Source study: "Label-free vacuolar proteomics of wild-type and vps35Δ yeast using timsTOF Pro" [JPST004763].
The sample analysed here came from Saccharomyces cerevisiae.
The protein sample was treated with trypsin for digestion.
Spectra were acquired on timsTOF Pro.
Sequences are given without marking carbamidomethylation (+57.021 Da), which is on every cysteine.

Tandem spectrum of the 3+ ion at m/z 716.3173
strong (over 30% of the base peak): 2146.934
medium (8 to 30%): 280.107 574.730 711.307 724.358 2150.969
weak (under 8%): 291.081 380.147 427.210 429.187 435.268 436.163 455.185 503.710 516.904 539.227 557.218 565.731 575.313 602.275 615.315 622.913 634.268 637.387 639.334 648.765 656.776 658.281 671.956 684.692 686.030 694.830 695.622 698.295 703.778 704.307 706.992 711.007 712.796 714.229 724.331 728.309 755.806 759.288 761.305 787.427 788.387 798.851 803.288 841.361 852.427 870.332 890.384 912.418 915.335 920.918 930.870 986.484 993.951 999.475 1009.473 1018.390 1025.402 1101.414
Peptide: CFQEGHFGANFQSSDFIR
Reliability: 0.90
Mods: only the fixed ones
Calculated mass: 2145.9327 Da
Explained intensity: 44%
Protein: Chromatin structure-remodeling complex protein RSC8 (RSC8, P43609)
Residues: 286-303
Organism: Saccharomyces cerevisiae
Residues whose order the peaks leave open: F2-Q3, E4-H6, F7-N10, S14-D15, F16-R18
Peak annotations: 280.107 is a2; 380.147 is b6++; 435.268 is y3; 436.163 is b3; 565.731 is b10-H2O++; 574.730 is b10++; 694.830 is y12++; 703.778 is b12-NH3++; 724.358 is y6; 755.806 is b13++; 759.288 is b6; 852.427 is y7; 993.951 is y17++; 999.475 is y8; 2146.934 is p